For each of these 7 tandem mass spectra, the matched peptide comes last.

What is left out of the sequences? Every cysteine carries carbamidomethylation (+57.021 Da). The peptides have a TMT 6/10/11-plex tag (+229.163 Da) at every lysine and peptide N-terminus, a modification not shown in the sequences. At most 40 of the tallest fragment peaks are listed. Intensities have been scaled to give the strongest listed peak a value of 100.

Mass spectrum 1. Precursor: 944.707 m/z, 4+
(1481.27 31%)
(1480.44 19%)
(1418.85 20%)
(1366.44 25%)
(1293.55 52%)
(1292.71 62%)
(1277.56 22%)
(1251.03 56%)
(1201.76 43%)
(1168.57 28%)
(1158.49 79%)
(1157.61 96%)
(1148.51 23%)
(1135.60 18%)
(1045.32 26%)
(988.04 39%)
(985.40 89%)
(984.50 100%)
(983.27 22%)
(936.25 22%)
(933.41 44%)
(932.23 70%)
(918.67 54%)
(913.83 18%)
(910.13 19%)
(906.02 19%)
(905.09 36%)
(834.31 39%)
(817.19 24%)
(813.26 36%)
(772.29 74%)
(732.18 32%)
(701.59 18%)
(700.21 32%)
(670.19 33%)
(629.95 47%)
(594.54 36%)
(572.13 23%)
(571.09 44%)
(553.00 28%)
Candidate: QLTQIQYTAWPDHGVPDDSSDFLDFVCHVR
Est. probability: 0.99
Alternative assignments: none
Mods: only the fixed ones
Source protein: Tyrosine-protein phosphatase non-receptor type 4 (Ptpn4, Q9WU22)
Measured neutral mass: 3774.799 Da
Peak annotations:
571.09	y4
670.19	y5
700.21	b4
701.59	y18^3+
813.26	b5
817.19	y6
905.09	y15^2+
932.23	y7
933.41	y7 isotope
983.27	y17^2+
984.50	b15^2+
1045.32	y8
1148.51	y20-H2O^2+ or b18^2+
1157.61	y20^2+
1251.03	y21^2+
1292.71	b21^2+
1366.44	b22^2+
1480.44	b24^2+

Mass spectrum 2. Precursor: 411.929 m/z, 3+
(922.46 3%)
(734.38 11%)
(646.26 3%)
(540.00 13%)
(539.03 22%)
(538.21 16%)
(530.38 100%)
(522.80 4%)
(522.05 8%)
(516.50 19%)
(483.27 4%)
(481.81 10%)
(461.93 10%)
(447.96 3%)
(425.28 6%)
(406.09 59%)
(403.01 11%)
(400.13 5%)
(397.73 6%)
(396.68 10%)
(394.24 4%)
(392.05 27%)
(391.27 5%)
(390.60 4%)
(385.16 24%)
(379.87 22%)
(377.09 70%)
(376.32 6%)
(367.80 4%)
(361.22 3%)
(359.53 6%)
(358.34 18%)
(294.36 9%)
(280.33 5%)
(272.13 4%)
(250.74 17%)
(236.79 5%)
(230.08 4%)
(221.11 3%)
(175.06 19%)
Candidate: NRPVIIHR
Est. probability: 0.98
Alternative assignments: none
Mods: only the fixed ones
Source protein: Threonine--tRNA ligase 2, cytoplasmic (Tars3, Q8BLY2)
Measured neutral mass: 1232.765 Da
Peak annotations:
175.06	y1
250.74	b2^2+
367.80	y6^2+
396.68	b5-NH3^2+ or b5-H2O^2+
406.09	parent-H2O^3+
425.28	y3
461.93	b6^2+
483.27	b2-NH3
530.38	b7^2+
538.21	y4
734.38	y6
922.46	b6

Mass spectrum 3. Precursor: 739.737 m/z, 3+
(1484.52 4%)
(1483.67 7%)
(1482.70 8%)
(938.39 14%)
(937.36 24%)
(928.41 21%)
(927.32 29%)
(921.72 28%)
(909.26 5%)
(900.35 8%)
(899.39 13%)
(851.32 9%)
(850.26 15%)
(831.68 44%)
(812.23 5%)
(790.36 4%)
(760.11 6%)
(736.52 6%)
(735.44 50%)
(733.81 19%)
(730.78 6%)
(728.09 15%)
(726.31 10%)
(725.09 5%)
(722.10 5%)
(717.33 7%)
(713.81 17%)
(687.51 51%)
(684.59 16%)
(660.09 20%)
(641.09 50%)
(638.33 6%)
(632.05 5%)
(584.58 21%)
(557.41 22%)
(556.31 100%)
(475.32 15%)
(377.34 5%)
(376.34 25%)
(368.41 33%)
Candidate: NLVPMDPNGLSDPYVK
Est. probability: 0.99
Alternative assignments: none
Mods: only the fixed ones
Source protein: Protein kinase C beta type (Prkcb, P68404)
Measured neutral mass: 2216.189 Da
Peak annotations:
368.41	y4^2+
376.34	y1
377.34	y1 isotope
475.32	y2
556.31	b3
557.41	b3 isotope
584.58	b9^2+
632.05	b10-H2O^2+
638.33	y3
641.09	b10^2+
660.09	y10^2+
684.59	b11^2+
733.81	parent-H2O^3+
735.44	y4
736.52	y4 isotope
790.36	b13^2+
831.68	y13^2+
850.26	y5
851.32	y5 isotope
899.39	b6
900.35	b6 isotope
921.72	b15^2+
937.36	y15^2+ or y6
1482.70	b12
1483.67	b12 isotope

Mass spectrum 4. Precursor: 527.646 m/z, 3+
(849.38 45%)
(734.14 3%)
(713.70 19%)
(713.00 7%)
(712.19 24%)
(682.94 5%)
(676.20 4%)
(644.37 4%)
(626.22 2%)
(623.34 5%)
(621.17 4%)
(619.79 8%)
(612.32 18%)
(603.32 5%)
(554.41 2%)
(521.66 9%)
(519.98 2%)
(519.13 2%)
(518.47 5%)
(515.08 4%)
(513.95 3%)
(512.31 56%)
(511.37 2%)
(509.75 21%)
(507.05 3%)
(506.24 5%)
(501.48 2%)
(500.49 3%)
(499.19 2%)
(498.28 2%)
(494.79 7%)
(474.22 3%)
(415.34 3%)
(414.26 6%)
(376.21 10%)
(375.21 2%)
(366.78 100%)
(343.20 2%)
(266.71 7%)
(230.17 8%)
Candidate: LMFLDAERK
Est. probability: 0.99
Alternative assignments: none
Mods: only the fixed ones
Source protein: Mechanosensitive cation channel TMEM63B (Tmem63b, Q3TWI9)
Measured neutral mass: 1579.916 Da
Peak annotations:
343.20	b1
366.78	y4^2+
376.21	y1
474.22	b2
521.66	parent-H2O^3+
554.41	y7^2+
619.79	y8^2+
621.17	b3
849.38	b5

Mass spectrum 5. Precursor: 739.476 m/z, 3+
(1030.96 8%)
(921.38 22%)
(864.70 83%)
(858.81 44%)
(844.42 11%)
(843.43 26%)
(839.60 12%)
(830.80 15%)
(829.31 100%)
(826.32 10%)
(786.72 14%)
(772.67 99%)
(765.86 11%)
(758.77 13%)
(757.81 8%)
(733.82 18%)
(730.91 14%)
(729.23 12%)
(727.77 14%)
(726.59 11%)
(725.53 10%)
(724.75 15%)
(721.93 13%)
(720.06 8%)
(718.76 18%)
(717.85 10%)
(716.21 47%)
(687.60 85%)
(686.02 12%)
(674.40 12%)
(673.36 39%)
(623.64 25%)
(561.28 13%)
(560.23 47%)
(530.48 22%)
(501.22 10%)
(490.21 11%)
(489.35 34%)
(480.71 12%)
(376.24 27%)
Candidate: KYPIVWQGLLALK
Est. probability: 0.99
Alternative assignments: none
Mods: only the fixed ones
Source protein: Msx2-interacting protein (Spen, Q62504)
Measured neutral mass: 2215.406 Da
Peak annotations:
376.24	y1
480.71	b4^2+
489.35	y2
490.21	y2 isotope
530.48	b5^2+
560.23	y3
561.28	y3 isotope
623.64	b6^2+
673.36	y4
674.40	y4 isotope
687.60	b7^2+
716.21	b8^2+
772.67	b9^2+
786.72	y5
829.31	b10^2+
843.43	y6
844.42	y6 isotope
864.70	b11^2+
921.38	b12^2+

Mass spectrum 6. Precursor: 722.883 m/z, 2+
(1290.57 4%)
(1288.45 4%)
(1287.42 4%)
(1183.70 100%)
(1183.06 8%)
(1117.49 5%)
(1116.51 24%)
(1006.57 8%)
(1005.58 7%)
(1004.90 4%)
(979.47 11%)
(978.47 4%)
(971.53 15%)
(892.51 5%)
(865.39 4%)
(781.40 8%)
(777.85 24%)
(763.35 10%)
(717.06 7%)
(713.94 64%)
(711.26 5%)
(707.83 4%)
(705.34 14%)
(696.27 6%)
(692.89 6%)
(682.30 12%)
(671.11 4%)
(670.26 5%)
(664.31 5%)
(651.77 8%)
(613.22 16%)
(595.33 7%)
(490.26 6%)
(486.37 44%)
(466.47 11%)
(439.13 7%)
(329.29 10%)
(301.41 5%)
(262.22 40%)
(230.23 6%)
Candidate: VHSEVSSLDSR
Est. probability: 0.99
Alternative assignments: none
Mods: only the fixed ones
Source protein: Acyl-coenzyme A thioesterase 9, mitochondrial (Acot9, Q9R0X4)
Measured neutral mass: 1443.751 Da
Peak annotations:
262.22	y2
301.41	a1
329.29	b1
466.47	b2
490.26	y4
682.30	b4
713.94	parent-H2O^2+
763.35	y7
781.40	b5
892.51	y8
979.47	y9
1116.51	y10
1117.49	y10 isotope
1183.70	b9

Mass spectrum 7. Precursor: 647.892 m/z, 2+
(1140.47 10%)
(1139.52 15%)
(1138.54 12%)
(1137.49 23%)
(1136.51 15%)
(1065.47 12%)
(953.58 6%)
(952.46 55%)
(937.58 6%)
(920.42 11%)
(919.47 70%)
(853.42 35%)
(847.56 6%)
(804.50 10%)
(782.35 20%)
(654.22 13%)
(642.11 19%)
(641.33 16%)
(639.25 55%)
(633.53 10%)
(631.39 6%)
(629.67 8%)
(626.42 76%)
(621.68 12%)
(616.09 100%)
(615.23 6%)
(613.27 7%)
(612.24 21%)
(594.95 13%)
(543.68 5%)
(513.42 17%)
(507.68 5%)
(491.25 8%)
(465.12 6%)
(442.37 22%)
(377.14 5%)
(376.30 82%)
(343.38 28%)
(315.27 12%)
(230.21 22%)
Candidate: IVAQYDK
Est. probability: 0.99
Alternative assignments: none
Mods: only the fixed ones
Source protein: 1-phosphatidylinositol 4,5-bisphosphate phosphodiesterase (Plcb4, Q91UZ1)
Measured neutral mass: 1293.769 Da
Peak annotations:
315.27	a1
343.38	b1
376.30	y1
377.14	y1 isotope
442.37	b2
491.25	y2
513.42	b3
639.25	parent-H2O^2+
641.33	b4
654.22	y3
782.35	y4
804.50	b5
853.42	y5
919.47	b6
920.42	b6 isotope
952.46	y6
953.58	y6 isotope

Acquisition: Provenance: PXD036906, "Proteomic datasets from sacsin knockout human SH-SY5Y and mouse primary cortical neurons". Taxon: Mus musculus. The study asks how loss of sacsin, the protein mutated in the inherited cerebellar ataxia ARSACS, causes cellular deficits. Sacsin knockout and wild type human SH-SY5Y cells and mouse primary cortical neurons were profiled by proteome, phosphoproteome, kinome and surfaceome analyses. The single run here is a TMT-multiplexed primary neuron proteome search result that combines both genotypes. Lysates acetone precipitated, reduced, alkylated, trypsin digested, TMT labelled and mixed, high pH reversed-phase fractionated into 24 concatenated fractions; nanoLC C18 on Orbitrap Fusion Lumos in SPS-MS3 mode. Enzyme used for proteolysis: trypsin. Precursors were fragmented using CID. The fragment scans are low resolution (about ±0.5 m/z).